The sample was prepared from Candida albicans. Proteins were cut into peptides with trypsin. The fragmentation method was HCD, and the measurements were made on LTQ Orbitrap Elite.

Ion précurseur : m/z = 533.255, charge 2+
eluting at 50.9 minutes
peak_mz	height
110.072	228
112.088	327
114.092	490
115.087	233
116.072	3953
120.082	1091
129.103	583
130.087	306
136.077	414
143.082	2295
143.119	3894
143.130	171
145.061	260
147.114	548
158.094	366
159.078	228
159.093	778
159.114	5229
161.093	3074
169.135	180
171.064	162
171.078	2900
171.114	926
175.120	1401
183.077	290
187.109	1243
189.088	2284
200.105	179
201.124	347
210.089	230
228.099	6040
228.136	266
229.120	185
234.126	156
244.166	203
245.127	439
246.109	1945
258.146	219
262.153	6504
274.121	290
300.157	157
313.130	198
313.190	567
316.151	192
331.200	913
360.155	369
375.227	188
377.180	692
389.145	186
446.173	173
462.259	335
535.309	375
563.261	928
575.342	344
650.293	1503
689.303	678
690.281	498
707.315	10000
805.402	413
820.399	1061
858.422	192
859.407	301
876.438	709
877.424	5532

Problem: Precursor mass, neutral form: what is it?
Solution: 1064.495 Da, where the mass equals 2 times (m/z − 1.00728).

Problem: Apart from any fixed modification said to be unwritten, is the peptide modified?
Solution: Nope.

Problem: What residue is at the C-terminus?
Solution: R, that is, arginine.

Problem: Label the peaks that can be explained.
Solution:
mz,ion
112.088,Imm-R-NH3
143.119,int(GI-CO)
145.061,int(GS)
158.094,y1-NH3
159.078,int(TG)
159.093,Imm-W
161.093,a2
171.078,b2-H2O
171.114,int(GI)
175.120,y1
189.088,b2
228.099,b3-H2O
228.136,int(GIG)
245.127,y2-NH3
246.109,b3
258.146,int(IGS)
262.153,y2
274.121,int(SW)
360.155,y3-NH3
377.180,y3
389.145,int(SWD)
446.173,int(GSWD)
563.261,y4
650.293,y5
689.303,y6-H2O
707.315,y6
820.399,y7
859.407,y8-H2O
877.424,y8

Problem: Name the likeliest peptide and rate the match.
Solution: STGIGSWDSR
Estimated probability: 99%

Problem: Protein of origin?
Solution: Mitochondrial 54S ribosomal protein YmL27 (MRPL27, Q5AHY8), residues 58 to 67.